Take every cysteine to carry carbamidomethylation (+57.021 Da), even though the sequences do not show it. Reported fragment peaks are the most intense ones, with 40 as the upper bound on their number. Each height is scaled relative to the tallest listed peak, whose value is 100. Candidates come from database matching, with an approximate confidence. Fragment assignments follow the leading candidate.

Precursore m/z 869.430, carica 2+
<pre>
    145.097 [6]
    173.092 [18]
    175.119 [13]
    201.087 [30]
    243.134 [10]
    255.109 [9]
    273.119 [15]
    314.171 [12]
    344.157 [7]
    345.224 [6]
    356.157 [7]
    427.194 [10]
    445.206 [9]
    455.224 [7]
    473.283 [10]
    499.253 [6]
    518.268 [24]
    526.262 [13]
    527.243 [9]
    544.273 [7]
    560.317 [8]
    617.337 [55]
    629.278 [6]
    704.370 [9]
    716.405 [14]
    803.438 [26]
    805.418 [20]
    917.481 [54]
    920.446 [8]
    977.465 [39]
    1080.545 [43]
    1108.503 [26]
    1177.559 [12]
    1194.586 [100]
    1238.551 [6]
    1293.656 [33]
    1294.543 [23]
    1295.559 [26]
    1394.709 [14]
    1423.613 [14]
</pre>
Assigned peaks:
* 145.097 = a2
* 173.092 = b2
* 175.119 = y1
* 255.109 = internal TGN-H2O
* 273.119 = internal TGN
* 344.157 = b4
* 345.224 = y3
* 427.194 = b5-H2O
* 445.206 = b5
* 473.283 = y5
* 526.262 = b6-H2O
* 527.243 = b6-NH3
* 544.273 = b6
* 560.317 = y6
* 617.337 = y7
* 716.405 = y8
* 803.438 = y9
* 917.481 = y10
* 1080.545 = y11
* 1177.559 = y12-NH3
* 1194.586 = y12
* 1293.656 = y13
* 1394.709 = y14
Peptide: ATGNTVNYNSVGSGAGIR, confident
PTMs: none
Intensity explained: 64%
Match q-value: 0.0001
Organism: Synechocystis sp.
Observed mass: 1736.845 Da
Order not fixed by the main ion series: A1-T2, G3-N4, G14-A15, G16-I17

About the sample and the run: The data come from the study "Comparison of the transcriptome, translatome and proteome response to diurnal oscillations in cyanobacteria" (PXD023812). The origin of the sample is Synechocystis sp. PCC 6803 substr. GT-I. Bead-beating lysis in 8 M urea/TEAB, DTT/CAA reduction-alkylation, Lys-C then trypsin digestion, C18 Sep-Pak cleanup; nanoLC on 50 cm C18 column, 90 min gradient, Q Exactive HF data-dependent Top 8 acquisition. The protein sample was treated with trypsin for digestion. Instrument: Q Exactive HF; fragmentation: HCD.